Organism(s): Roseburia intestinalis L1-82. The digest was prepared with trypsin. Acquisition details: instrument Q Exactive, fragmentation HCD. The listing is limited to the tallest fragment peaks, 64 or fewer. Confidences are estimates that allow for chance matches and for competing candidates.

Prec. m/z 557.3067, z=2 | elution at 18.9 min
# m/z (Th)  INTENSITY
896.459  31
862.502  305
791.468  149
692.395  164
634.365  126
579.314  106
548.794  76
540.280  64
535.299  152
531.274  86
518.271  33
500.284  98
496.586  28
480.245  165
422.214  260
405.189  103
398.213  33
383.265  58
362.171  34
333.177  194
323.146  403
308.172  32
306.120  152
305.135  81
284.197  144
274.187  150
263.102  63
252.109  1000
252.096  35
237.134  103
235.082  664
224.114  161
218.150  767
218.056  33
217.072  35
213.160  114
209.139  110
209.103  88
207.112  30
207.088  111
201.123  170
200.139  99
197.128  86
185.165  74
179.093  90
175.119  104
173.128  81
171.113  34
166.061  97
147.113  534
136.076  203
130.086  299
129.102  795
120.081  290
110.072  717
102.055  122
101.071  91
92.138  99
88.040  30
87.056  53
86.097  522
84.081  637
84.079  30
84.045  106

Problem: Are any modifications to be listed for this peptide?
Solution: No reportable modification.

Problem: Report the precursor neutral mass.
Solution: Neutral mass = 2 × (m/z − 1.00728) = 1112.599 Da.

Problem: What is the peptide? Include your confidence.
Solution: NHAVIVFDAK, near certain, 99%

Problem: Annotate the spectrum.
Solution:
b2	252.11
y1-H2O	129.10
y2	218.15
H immonium	110.07
b2-NH3	235.08
K-NH3 immonium	84.08
y1	147.11
L/I immonium	86.10
b3	323.15
y8	862.50
y1-NH3	130.09
F immonium	120.08
b4	422.21
y3	333.18
y2-NH3	201.12
y4	480.25
y6	692.40
a2	224.11
b5	535.30
b3-NH3	306.12
y7	791.47
int AVI	284.20
b6	634.37
int VI	213.16
y5	579.31
b4-NH3	405.19
y2-H2O	200.14
y9(2+)	500.28
int HA	209.10
b3-H2O	305.14
precursor-NH3(2+)	548.79
int VI-CO	185.17
int FD	263.10
int AVIV	383.27
a1	87.06
int AV	171.11
int VFD	362.17
b5-NH3	518.27
int HAV	308.17
b8	896.46
D immonium	88.04